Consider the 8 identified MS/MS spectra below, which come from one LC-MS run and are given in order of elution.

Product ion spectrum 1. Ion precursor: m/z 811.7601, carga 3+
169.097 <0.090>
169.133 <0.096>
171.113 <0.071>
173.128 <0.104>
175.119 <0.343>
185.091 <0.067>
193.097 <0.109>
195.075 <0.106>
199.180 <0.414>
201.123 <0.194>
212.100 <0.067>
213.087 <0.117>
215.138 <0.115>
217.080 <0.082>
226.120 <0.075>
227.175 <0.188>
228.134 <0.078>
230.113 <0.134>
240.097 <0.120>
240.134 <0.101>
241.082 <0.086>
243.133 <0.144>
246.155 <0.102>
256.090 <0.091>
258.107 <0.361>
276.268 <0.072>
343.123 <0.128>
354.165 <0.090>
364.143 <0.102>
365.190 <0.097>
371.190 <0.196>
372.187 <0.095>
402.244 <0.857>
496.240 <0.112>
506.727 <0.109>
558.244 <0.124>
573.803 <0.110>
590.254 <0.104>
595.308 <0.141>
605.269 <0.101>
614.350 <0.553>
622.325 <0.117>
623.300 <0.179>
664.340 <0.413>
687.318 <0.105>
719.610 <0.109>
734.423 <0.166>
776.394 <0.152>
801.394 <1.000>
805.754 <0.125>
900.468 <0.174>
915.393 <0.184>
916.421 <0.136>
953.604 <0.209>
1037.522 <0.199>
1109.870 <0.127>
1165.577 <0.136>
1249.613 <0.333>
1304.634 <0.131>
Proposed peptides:
#1 QEILENKDVVVQHVHFDGLGR with an M+1 precursor 90%
Mods: none
Explained intensity: 53%
Measured neutral mass: 2432.258 Da (M+1 peak)
Peak assignments:
169.097 <0.090> "?"
169.133 <0.096> "?"
171.113 <0.071> "int(GL)"
173.128 <0.104> "?"
175.119 <0.343> "y1"
185.091 <0.067> "?"
193.097 <0.109> "?"
195.075 <0.106> "?"
199.180 <0.414> "int(IL-CO)"
201.123 <0.194> "?"
212.100 <0.067> "?"
213.087 <0.117> "?"
215.138 <0.115> "int(EI-CO)"
217.080 <0.082> "?"
226.120 <0.075> "?"
227.175 <0.188> "int(IL)"
228.134 <0.078> "int(VQ)"
230.113 <0.134> "a2"
240.097 <0.120> "b2-H2O"
240.134 <0.101> "?"
241.082 <0.086> "b2-NH3"
243.133 <0.144> "int(EI)"
246.155 <0.102> "?"
256.090 <0.091> "?"
258.107 <0.361> "b2"
276.268 <0.072> "?"
343.123 <0.128> "?"
354.165 <0.090> "b3-NH3"
364.143 <0.102> "?"
365.190 <0.097> "int(VQH)"
371.190 <0.196> "b3"
372.187 <0.095> "int(ENK)"
402.244 <0.857> "y4"
496.240 <0.112> "?"
506.727 <0.109> "?"
558.244 <0.124> "?"
573.803 <0.110> "?"
590.254 <0.104> "?"
595.308 <0.141> "b5-H2O"
605.269 <0.101> "?"
614.350 <0.553> "?"
622.325 <0.117> "?"
623.300 <0.179> "?"
664.340 <0.413> "y6"
687.318 <0.105> "?"
719.610 <0.109> "?"
734.423 <0.166> "?"
776.394 <0.152> "?"
801.394 <1.000> "y7"
805.754 <0.125> "prec-NH3^3"
900.468 <0.174> "y8"
915.393 <0.184> "?"
916.421 <0.136> "?"
953.604 <0.209> "?"
1037.522 <0.199> "y9"
1109.870 <0.127> "?"
1165.577 <0.136> "y10"
1249.613 <0.333> "?"
1304.634 <0.131> "?"

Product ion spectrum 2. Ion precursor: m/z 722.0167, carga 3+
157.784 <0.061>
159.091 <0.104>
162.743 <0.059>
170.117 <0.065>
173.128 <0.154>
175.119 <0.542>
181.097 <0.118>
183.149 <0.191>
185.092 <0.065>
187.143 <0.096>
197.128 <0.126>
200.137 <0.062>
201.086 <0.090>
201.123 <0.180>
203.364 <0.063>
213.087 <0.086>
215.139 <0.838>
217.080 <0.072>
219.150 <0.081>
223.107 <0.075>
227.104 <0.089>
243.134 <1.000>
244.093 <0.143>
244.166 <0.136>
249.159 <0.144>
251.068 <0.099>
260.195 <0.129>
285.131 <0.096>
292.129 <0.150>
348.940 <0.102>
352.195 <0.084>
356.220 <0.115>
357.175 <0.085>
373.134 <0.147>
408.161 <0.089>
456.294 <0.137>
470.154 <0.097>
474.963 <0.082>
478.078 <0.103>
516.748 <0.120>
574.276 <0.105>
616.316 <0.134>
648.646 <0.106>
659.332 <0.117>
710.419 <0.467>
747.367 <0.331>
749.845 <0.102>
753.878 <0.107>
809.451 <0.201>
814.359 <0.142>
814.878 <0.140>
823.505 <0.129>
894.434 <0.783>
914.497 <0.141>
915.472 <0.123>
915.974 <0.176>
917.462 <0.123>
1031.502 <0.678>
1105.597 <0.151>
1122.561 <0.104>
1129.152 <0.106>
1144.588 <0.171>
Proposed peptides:
#1 LEIYQEDQIHFMC[Carbamidomethyl]PLAR with an M+1 precursor 90%
Mods: carbamidomethylation on C13
Explained intensity: 50%
Measured neutral mass: 2163.028 Da (M+1 peak)
Peak assignments:
157.784 <0.061> "?"
159.091 <0.104> "?"
162.743 <0.059> "?"
170.117 <0.065> "?"
173.128 <0.154> "?"
175.119 <0.542> "y1"
181.097 <0.118> "?"
183.149 <0.191> "?"
185.092 <0.065> "?"
187.143 <0.096> "?"
197.128 <0.126> "?"
200.137 <0.062> "?"
201.086 <0.090> "?"
201.123 <0.180> "?"
203.364 <0.063> "?"
213.087 <0.086> "?"
215.139 <0.838> "a2"
217.080 <0.072> "?"
219.150 <0.081> "?"
223.107 <0.075> "?"
227.104 <0.089> "?"
243.134 <1.000> "b2"
244.093 <0.143> "int(DQ)"
244.166 <0.136> "?"
249.159 <0.144> "?"
251.068 <0.099> "?"
260.195 <0.129> "?"
285.131 <0.096> "?"
292.129 <0.150> "int(YQ)"
348.940 <0.102> "?"
352.195 <0.084> "?"
356.220 <0.115> "b3"
357.175 <0.085> "int(DQI)"
373.134 <0.147> "int(QED)"
408.161 <0.089> "?"
456.294 <0.137> "y4"
470.154 <0.097> "?"
474.963 <0.082> "?"
478.078 <0.103> "?"
516.748 <0.120> "?"
574.276 <0.105> "?"
616.316 <0.134> "y5"
648.646 <0.106> "?"
659.332 <0.117> "?"
710.419 <0.467> "?"
747.367 <0.331> "y6"
749.845 <0.102> "y12-H2O^2"
753.878 <0.107> "?"
809.451 <0.201> "?"
814.359 <0.142> "y13-NH3^2"
814.878 <0.140> "?"
823.505 <0.129> "?"
894.434 <0.783> "y7"
914.497 <0.141> "?"
915.472 <0.123> "?"
915.974 <0.176> "?"
917.462 <0.123> "?"
1031.502 <0.678> "y8"
1105.597 <0.151> "?"
1122.561 <0.104> "?"
1129.152 <0.106> "?"
1144.588 <0.171> "y9"

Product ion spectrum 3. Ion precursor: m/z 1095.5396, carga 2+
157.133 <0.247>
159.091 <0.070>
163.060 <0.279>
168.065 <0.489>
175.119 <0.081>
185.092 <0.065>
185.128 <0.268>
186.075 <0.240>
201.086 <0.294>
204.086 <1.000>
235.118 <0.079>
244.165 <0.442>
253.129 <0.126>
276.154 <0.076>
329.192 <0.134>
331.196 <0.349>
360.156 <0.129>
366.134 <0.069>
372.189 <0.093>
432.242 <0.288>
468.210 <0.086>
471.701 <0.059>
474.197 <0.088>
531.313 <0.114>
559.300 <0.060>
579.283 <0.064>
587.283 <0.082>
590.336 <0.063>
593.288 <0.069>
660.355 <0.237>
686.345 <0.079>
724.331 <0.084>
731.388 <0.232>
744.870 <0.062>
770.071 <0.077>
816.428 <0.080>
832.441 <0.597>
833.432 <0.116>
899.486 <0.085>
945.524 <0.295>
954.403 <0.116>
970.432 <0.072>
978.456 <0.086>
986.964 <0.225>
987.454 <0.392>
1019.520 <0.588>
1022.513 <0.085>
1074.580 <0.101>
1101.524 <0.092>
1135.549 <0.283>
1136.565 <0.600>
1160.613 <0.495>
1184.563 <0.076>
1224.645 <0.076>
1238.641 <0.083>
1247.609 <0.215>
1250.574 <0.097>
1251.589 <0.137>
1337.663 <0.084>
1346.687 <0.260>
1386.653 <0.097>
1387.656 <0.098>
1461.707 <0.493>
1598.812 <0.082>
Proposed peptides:
#1 AELGNSR[Deamidated]DWSQITAEVTSPK 98%
Mods: citrullination on R7
Explained intensity: 35%
Measured neutral mass: 2189.065 Da
Peak assignments:
157.133 <0.247> "?"
159.091 <0.070> "immonium W"
163.060 <0.279> "?"
168.065 <0.489> "?"
175.119 <0.081> "?"
185.092 <0.065> "?"
185.128 <0.268> "?"
186.075 <0.240> "?"
201.086 <0.294> "b2"
204.086 <1.000> "?"
235.118 <0.079> "?"
244.165 <0.442> "y2"
253.129 <0.126> "?"
276.154 <0.076> "?"
329.192 <0.134> "?"
331.196 <0.349> "y3"
360.156 <0.129> "?"
366.134 <0.069> "?"
372.189 <0.093> "int(LGNS)"
432.242 <0.288> "y4"
468.210 <0.086> "b5-NH3"
471.701 <0.059> "?"
474.197 <0.088> "?"
531.313 <0.114> "y5"
559.300 <0.060> "?"
579.283 <0.064> "?"
587.283 <0.082> "?"
590.336 <0.063> "?"
593.288 <0.069> "?"
660.355 <0.237> "y6"
686.345 <0.079> "?"
724.331 <0.084> "?"
731.388 <0.232> "y7"
744.870 <0.062> "?"
770.071 <0.077> "?"
816.428 <0.080> "?"
832.441 <0.597> "y8"
833.432 <0.116> "?"
899.486 <0.085> "?"
945.524 <0.295> "y9"
954.403 <0.116> "?"
970.432 <0.072> "?"
978.456 <0.086> "?"
986.964 <0.225> "?"
987.454 <0.392> "?"
1019.520 <0.588> "?"
1022.513 <0.085> "?"
1074.580 <0.101> "?"
1101.524 <0.092> "?"
1135.549 <0.283> "?"
1136.565 <0.600> "?"
1160.613 <0.495> "y11"
1184.563 <0.076> "?"
1224.645 <0.076> "?"
1238.641 <0.083> "?"
1247.609 <0.215> "?"
1250.574 <0.097> "?"
1251.589 <0.137> "?"
1337.663 <0.084> "?"
1346.687 <0.260> "y12"
1386.653 <0.097> "?"
1387.656 <0.098> "?"
1461.707 <0.493> "y13"
1598.812 <0.082> "?"

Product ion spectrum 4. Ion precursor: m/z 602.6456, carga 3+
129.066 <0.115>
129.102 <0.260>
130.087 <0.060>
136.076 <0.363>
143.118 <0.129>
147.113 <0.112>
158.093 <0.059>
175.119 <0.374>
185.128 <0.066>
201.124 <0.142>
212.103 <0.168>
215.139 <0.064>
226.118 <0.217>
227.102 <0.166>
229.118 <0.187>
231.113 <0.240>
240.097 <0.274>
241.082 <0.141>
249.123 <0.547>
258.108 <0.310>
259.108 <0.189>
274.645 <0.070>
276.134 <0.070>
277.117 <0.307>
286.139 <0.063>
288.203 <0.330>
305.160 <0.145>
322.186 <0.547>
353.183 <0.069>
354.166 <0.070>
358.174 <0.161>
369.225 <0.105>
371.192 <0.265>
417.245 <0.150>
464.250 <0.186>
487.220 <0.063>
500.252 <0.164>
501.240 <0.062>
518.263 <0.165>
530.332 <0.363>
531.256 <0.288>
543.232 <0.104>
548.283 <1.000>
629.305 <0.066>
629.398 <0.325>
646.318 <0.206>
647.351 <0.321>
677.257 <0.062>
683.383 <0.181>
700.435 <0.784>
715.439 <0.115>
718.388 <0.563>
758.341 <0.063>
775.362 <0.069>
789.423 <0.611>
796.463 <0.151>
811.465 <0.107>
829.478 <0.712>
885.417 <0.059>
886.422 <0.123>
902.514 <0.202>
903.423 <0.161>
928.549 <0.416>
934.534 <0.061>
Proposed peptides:
#1 QEIFQEQLAAVPEFR with an M+1 precursor 90%
Mods: none
Explained intensity: 55%
Measured neutral mass: 1804.915 Da (M+1 peak)
Peak assignments:
129.066 <0.115> "?"
129.102 <0.260> "?"
130.087 <0.060> "?"
136.076 <0.363> "?"
143.118 <0.129> "?"
147.113 <0.112> "?"
158.093 <0.059> "y1-NH3"
175.119 <0.374> "y1"
185.128 <0.066> "int(LA)"
201.124 <0.142> "?"
212.103 <0.168> "?"
215.139 <0.064> "?"
226.118 <0.217> "y3^2"
227.102 <0.166> "int(PE)"
229.118 <0.187> "?"
231.113 <0.240> "?"
240.097 <0.274> "b2-H2O"
241.082 <0.141> "b2-NH3"
249.123 <0.547> "int(EF-CO)"
258.108 <0.310> "b2"
259.108 <0.189> "int(EF-H2O)"
274.645 <0.070> "y4^2"
276.134 <0.070> "int(FQ)"
277.117 <0.307> "int(EF)"
286.139 <0.063> "?"
288.203 <0.330> "?"
305.160 <0.145> "y2-NH3"
322.186 <0.547> "y2"
353.183 <0.069> "b3-H2O"
354.166 <0.070> "b3-NH3"
358.174 <0.161> "?"
369.225 <0.105> "?"
371.192 <0.265> "b3"
417.245 <0.150> "?"
464.250 <0.186> "?"
487.220 <0.063> "?"
500.252 <0.164> "b4-H2O"
501.240 <0.062> "?"
518.263 <0.165> "b4"
530.332 <0.363> "?"
531.256 <0.288> "y4-NH3"
543.232 <0.104> "?"
548.283 <1.000> "y4"
629.305 <0.066> "?"
629.398 <0.325> "?"
646.318 <0.206> "b5"
647.351 <0.321> "y5"
677.257 <0.062> "?"
683.383 <0.181> "?"
700.435 <0.784> "?"
715.439 <0.115> "?"
718.388 <0.563> "y6"
758.341 <0.063> "b6-NH3"
775.362 <0.069> "b6"
789.423 <0.611> "y7"
796.463 <0.151> "?"
811.465 <0.107> "?"
829.478 <0.712> "?"
885.417 <0.059> "b7-H2O"
886.422 <0.123> "b7-H2O isotope"
902.514 <0.202> "y8"
903.423 <0.161> "b7"
928.549 <0.416> "?"
934.534 <0.061> "?"

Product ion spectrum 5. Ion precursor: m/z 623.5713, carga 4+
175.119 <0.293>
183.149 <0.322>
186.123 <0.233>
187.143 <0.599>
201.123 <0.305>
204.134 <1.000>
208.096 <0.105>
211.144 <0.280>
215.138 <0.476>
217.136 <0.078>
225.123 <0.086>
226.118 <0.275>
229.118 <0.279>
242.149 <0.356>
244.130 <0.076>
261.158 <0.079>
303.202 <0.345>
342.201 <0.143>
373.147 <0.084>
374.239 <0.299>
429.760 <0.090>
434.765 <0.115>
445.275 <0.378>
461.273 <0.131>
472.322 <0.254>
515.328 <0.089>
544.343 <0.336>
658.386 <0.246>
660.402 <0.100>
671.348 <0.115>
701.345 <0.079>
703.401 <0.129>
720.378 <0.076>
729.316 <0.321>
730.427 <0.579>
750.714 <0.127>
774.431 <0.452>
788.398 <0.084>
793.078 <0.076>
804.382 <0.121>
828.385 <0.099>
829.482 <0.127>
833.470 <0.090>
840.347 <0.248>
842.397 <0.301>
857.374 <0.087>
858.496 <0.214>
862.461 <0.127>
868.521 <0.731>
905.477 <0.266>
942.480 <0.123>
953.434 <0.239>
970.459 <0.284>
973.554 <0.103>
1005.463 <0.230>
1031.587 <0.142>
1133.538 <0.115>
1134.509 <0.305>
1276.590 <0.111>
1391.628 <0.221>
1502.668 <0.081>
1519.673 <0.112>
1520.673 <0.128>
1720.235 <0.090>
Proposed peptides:
#1 LQDNVREDLYEAADKWVAAVGK with an M+1 precursor 90%
Mods: none
Explained intensity: 31%
Measured neutral mass: 2490.256 Da (M+1 peak)
Peak assignments:
175.119 <0.293> "?"
183.149 <0.322> "?"
186.123 <0.233> "y2-H2O"
187.143 <0.599> "?"
201.123 <0.305> "?"
204.134 <1.000> "y2"
208.096 <0.105> "?"
211.144 <0.280> "?"
215.138 <0.476> "?"
217.136 <0.078> "?"
225.123 <0.086> "b2-NH3"
226.118 <0.275> "?"
229.118 <0.279> "?"
242.149 <0.356> "b2"
244.130 <0.076> "?"
261.158 <0.079> "?"
303.202 <0.345> "y3"
342.201 <0.143> "?"
373.147 <0.084> "?"
374.239 <0.299> "y4"
429.760 <0.090> "y8^2"
434.765 <0.115> "?"
445.275 <0.378> "y5"
461.273 <0.131> "?"
472.322 <0.254> "?"
515.328 <0.089> "?"
544.343 <0.336> "y6"
658.386 <0.246> "?"
660.402 <0.100> "?"
671.348 <0.115> "?"
701.345 <0.079> "?"
703.401 <0.129> "?"
720.378 <0.076> "?"
729.316 <0.321> "?"
730.427 <0.579> "y7"
750.714 <0.127> "?"
774.431 <0.452> "?"
788.398 <0.084> "?"
793.078 <0.076> "?"
804.382 <0.121> "?"
828.385 <0.099> "?"
829.482 <0.127> "?"
833.470 <0.090> "?"
840.347 <0.248> "?"
842.397 <0.301> "?"
857.374 <0.087> "?"
858.496 <0.214> "?"
862.461 <0.127> "?"
868.521 <0.731> "?"
905.477 <0.266> "?"
942.480 <0.123> "?"
953.434 <0.239> "b8-NH3"
970.459 <0.284> "b8"
973.554 <0.103> "y9"
1005.463 <0.230> "?"
1031.587 <0.142> "?"
1133.538 <0.115> "?"
1134.509 <0.305> "?"
1276.590 <0.111> "?"
1391.628 <0.221> "?"
1502.668 <0.081> "?"
1519.673 <0.112> "?"
1520.673 <0.128> "?"
1720.235 <0.090> "?"

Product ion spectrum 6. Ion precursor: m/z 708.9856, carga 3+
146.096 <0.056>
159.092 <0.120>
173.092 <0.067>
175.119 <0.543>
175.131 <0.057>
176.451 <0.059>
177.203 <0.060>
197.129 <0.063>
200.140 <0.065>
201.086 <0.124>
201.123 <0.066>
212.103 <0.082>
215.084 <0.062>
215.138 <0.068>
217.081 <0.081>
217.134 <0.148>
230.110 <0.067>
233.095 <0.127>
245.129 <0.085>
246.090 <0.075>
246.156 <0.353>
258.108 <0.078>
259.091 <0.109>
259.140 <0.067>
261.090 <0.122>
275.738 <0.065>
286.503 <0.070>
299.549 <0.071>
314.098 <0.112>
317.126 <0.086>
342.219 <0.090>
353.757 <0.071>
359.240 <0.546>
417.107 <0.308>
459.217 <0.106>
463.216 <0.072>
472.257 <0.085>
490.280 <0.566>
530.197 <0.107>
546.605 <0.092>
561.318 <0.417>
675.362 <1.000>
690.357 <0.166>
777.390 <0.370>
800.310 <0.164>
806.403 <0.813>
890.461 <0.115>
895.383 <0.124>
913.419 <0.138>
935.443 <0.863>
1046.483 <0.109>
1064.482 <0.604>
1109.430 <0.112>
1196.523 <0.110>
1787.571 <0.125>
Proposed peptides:
#1 AESGR[Deamidated]SGGGGLMEEMNAMLAR 90%
#2 AESGRSGGGGLMEEMNAMLAR with an M+1 precursor 10%
Mods: citrullination on R5
Explained intensity: 68%
Measured neutral mass: 2123.935 Da
Peak assignments for the first candidate:
146.096 <0.056> "?"
159.092 <0.120> "?"
173.092 <0.067> "a2"
175.119 <0.543> "y1"
175.131 <0.057> "?"
176.451 <0.059> "?"
177.203 <0.060> "?"
197.129 <0.063> "?"
200.140 <0.065> "?"
201.086 <0.124> "b2"
201.123 <0.066> "?"
212.103 <0.082> "?"
215.084 <0.062> "?"
215.138 <0.068> "?"
217.081 <0.081> "int(ES)"
217.134 <0.148> "int(LM-CO)"
230.110 <0.067> "?"
233.095 <0.127> "int(ME-CO)"
245.129 <0.085> "int(LM)"
246.090 <0.075> "int(MN)"
246.156 <0.353> "y2"
258.108 <0.078> "?"
259.091 <0.109> "int(EE)"
259.140 <0.067> "?"
261.090 <0.122> "int(ME)"
275.738 <0.065> "?"
286.503 <0.070> "?"
299.549 <0.071> "?"
314.098 <0.112> "?"
317.126 <0.086> "int(MNA)"
342.219 <0.090> "?"
353.757 <0.071> "?"
359.240 <0.546> "y3"
417.107 <0.308> "?"
459.217 <0.106> "y8-H2O^2"
463.216 <0.072> "?"
472.257 <0.085> "?"
490.280 <0.566> "y4"
530.197 <0.107> "?"
546.605 <0.092> "?"
561.318 <0.417> "y5"
675.362 <1.000> "y6"
690.357 <0.166> "?"
777.390 <0.370> "?"
800.310 <0.164> "b10-NH3"
806.403 <0.813> "y7"
890.461 <0.115> "?"
895.383 <0.124> "?"
913.419 <0.138> "?"
935.443 <0.863> "y8"
1046.483 <0.109> "y9-H2O"
1064.482 <0.604> "y9"
1109.430 <0.112> "?"
1196.523 <0.110> "?"
1787.571 <0.125> "?"

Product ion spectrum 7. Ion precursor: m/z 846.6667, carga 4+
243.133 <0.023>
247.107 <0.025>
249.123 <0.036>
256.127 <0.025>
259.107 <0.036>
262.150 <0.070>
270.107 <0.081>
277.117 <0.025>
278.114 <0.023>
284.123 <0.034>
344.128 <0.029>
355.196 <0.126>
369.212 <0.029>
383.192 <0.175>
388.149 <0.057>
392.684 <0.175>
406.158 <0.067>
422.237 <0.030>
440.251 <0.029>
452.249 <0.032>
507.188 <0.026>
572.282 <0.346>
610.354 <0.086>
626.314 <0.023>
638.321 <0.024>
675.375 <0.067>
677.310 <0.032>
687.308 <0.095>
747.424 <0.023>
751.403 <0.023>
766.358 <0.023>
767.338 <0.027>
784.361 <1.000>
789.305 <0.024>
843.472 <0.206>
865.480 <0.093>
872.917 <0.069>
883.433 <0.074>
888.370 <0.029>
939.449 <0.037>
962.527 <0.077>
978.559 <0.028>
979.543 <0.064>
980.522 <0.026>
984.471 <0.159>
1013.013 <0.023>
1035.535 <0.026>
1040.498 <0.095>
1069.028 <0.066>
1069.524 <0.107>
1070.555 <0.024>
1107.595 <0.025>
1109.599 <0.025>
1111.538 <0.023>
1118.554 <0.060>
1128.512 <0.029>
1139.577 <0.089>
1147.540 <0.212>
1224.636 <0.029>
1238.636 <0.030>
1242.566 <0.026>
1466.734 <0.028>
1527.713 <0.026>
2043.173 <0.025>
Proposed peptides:
#1 KVPDGLPSALEQLYMEHNNVYTVPDSYFR with an M+1 precursor 90%
Mods: none
Explained intensity: 65%
Measured neutral mass: 3382.638 Da (M+1 peak)
Peak assignments:
243.133 <0.023> "int(LE)"
247.107 <0.025> "?"
249.123 <0.036> "?"
256.127 <0.025> "int(PSA)"
259.107 <0.036> "?"
262.150 <0.070> "?"
270.107 <0.081> "int(PDG)"
277.117 <0.025> "?"
278.114 <0.023> "?"
284.123 <0.034> "?"
344.128 <0.029> "?"
355.196 <0.126> "int(GLPS)"
369.212 <0.029> "int(LPSA)"
383.192 <0.175> "int(PDGL)"
388.149 <0.057> "?"
392.684 <0.175> "y6^2"
406.158 <0.067> "?"
422.237 <0.030> "b4-H2O"
440.251 <0.029> "b4"
452.249 <0.032> "?"
507.188 <0.026> "?"
572.282 <0.346> "y4"
610.354 <0.086> "b6"
626.314 <0.023> "int(PSALEQ)"
638.321 <0.024> "?"
675.375 <0.067> "?"
677.310 <0.032> "?"
687.308 <0.095> "y5"
747.424 <0.023> "?"
751.403 <0.023> "?"
766.358 <0.023> "?"
767.338 <0.027> "y6-NH3"
784.361 <1.000> "y6"
789.305 <0.024> "?"
843.472 <0.206> "?"
865.480 <0.093> "b9"
872.917 <0.069> "?"
883.433 <0.074> "y7"
888.370 <0.029> "?"
939.449 <0.037> "?"
962.527 <0.077> "?"
978.559 <0.028> "b10"
979.543 <0.064> "?"
980.522 <0.026> "?"
984.471 <0.159> "y8"
1013.013 <0.023> "?"
1035.535 <0.026> "?"
1040.498 <0.095> "?"
1069.028 <0.066> "b19^2"
1069.524 <0.107> "b19^2 isotope"
1070.555 <0.024> "?"
1107.595 <0.025> "b11"
1109.599 <0.025> "?"
1111.538 <0.023> "?"
1118.554 <0.060> "b20^2"
1128.512 <0.029> "?"
1139.577 <0.089> "?"
1147.540 <0.212> "y9"
1224.636 <0.029> "?"
1238.636 <0.030> "?"
1242.566 <0.026> "?"
1466.734 <0.028> "?"
1527.713 <0.026> "?"
2043.173 <0.025> "?"

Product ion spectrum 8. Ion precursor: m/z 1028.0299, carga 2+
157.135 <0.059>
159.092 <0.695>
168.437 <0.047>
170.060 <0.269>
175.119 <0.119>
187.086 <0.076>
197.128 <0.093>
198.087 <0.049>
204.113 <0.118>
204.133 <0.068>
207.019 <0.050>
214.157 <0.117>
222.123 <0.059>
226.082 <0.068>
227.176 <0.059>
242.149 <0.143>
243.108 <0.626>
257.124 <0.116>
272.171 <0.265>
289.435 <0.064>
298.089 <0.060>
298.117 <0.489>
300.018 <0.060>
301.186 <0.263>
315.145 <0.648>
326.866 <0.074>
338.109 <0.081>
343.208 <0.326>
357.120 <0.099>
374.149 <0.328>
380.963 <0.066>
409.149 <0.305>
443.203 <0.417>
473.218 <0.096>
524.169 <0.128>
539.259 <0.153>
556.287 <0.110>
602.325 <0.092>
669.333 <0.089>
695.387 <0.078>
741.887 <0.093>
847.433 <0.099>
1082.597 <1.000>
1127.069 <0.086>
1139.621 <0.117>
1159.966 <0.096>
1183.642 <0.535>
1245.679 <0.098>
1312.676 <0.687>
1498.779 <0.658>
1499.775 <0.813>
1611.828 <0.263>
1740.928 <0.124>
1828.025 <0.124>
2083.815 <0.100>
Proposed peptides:
#1 WQQLWETPTLLWEAPR with an M+1 precursor 90%
Mods: none
Explained intensity: 61%
Measured neutral mass: 2054.045 Da (M+1 peak)
Peak assignments:
157.135 <0.059> "?"
159.092 <0.695> "immonium W"
168.437 <0.047> "?"
170.060 <0.269> "?"
175.119 <0.119> "y1"
187.086 <0.076> "?"
197.128 <0.093> "?"
198.087 <0.049> "?"
204.113 <0.118> "?"
204.133 <0.068> "?"
207.019 <0.050> "?"
214.157 <0.117> "int(QL-CO)"
222.123 <0.059> "?"
226.082 <0.068> "?"
227.176 <0.059> "int(LL)"
242.149 <0.143> "int(QL)"
243.108 <0.626> "?"
257.124 <0.116> "int(QQ)"
272.171 <0.265> "y2"
289.435 <0.064> "?"
298.089 <0.060> "?"
298.117 <0.489> "b2-NH3"
300.018 <0.060> "?"
301.186 <0.263> "?"
315.145 <0.648> "b2"
326.866 <0.074> "?"
338.109 <0.081> "?"
343.208 <0.326> "y3"
357.120 <0.099> "?"
374.149 <0.328> "?"
380.963 <0.066> "?"
409.149 <0.305> "?"
443.203 <0.417> "b3"
473.218 <0.096> "?"
524.169 <0.128> "?"
539.259 <0.153> "b4-NH3"
556.287 <0.110> "b4"
602.325 <0.092> "?"
669.333 <0.089> "?"
695.387 <0.078> "?"
741.887 <0.093> "?"
847.433 <0.099> "?"
1082.597 <1.000> "y9"
1127.069 <0.086> "?"
1139.621 <0.117> "?"
1159.966 <0.096> "?"
1183.642 <0.535> "y10"
1245.679 <0.098> "?"
1312.676 <0.687> "y11"
1498.779 <0.658> "y12"
1499.775 <0.813> "y12 isotope"
1611.828 <0.263> "?"
1740.928 <0.124> "?"
1828.025 <0.124> "?"
2083.815 <0.100> "?"

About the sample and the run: Origin (species): Homo sapiens. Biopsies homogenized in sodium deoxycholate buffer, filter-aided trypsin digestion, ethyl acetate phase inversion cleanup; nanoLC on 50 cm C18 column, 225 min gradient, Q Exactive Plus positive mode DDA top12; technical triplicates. Sample conditions: material: colon mucosa biopsy; clinical group: rheumatoid arthritis, gastrointestinal healthy; method: label-free LC-MS/MS, Q Exactive Plus, positive DDA. The proteins underwent trypsin digestion. Note that fragmentation was by HCD.